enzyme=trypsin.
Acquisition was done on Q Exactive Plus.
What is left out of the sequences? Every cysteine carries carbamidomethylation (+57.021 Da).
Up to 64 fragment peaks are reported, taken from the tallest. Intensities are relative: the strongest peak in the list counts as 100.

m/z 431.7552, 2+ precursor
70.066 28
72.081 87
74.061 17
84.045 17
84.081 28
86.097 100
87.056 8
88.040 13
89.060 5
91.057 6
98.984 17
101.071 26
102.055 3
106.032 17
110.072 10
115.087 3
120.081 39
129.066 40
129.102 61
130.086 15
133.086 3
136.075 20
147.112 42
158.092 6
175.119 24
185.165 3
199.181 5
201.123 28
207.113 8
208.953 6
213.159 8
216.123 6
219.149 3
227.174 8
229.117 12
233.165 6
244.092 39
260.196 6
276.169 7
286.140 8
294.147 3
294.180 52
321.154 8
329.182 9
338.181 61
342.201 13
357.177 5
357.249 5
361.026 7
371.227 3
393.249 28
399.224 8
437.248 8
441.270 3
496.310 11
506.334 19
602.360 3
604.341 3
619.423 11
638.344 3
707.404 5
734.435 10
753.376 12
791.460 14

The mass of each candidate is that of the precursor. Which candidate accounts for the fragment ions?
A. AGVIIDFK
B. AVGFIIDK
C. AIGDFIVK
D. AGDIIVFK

D, namely AGDIIVFK. Count of matched b and y ions: 5 for A, 2 for B, 4 for C and 10 for D.

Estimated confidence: almost certain
Peak labels:
147.112 y_1
294.180 y_2
393.249 y_3
506.334 y_4
619.423 y_5
734.435 y_6
791.460 y_7
129.066 b_2
244.092 b_3
357.177 b_4
129.102 y_1-H2O
130.086 y_1-NH3
276.169 y_2-H2O
101.071 a_2
329.182 a_4
185.165 IV-CO internal
199.181 II-CO internal
201.123 DI-CO internal
213.159 IV internal
227.174 II internal
229.117 DI internal
286.140 GDI internal
342.201 DII internal
399.224 GDII internal
441.270 DIIV internal
72.081 immonium V
84.081 immonium K-NH3
86.097 immonium L/I
88.040 immonium D
120.081 immonium F